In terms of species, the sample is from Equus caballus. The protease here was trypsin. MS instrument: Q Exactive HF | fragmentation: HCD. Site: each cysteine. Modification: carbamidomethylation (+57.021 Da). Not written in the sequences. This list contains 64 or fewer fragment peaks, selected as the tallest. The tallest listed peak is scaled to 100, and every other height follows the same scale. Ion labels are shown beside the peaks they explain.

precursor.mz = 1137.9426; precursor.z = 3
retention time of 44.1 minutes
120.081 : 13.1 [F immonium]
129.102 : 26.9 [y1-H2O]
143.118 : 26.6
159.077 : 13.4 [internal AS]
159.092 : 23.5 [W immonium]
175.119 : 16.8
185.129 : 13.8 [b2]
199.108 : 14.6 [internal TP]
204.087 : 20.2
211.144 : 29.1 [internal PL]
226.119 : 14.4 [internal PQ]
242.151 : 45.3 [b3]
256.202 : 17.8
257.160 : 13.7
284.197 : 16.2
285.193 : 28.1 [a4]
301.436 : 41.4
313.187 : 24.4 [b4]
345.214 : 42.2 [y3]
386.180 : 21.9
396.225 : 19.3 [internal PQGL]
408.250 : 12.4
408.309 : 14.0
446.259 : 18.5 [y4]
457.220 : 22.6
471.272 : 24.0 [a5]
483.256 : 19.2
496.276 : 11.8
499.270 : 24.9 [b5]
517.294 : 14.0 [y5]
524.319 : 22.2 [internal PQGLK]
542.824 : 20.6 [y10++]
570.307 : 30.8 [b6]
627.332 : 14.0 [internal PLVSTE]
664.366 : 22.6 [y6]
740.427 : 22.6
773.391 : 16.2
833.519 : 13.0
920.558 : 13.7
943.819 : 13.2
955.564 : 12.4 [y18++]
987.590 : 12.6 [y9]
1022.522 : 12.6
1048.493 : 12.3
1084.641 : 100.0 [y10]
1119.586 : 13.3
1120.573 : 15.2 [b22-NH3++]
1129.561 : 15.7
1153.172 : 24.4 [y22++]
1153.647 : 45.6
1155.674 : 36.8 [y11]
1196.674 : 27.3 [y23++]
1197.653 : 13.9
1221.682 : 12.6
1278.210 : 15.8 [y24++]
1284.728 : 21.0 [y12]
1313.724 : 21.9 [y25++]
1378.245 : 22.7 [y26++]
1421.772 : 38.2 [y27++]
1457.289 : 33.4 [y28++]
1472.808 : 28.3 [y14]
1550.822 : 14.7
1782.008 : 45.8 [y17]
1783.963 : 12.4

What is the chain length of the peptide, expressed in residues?
33 residues.

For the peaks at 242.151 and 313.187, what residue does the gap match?
Observed 71.036, residue mass 71.037, matched to alanine (A).

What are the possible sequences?
LAGAWASEAYSPQGLKPLVSTEAPPIIFATPTK
Certainty: 0.99

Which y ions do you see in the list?
y3, y4, y5, y6, y9, y10, y11, y12, y14, y17, y18, y22, y23, y24, y25, y26, y27 and y28.

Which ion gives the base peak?
Peak m/z 1084.641 -> y10: the last 10 residues (PPIIFATPTK), charge 1+.

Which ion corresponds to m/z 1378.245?
Ion y26++ is the peak at m/z 1378.245: the last 26 residues (EAYSPQGLKPLVSTEAPPIIFATPTK), charge 2+.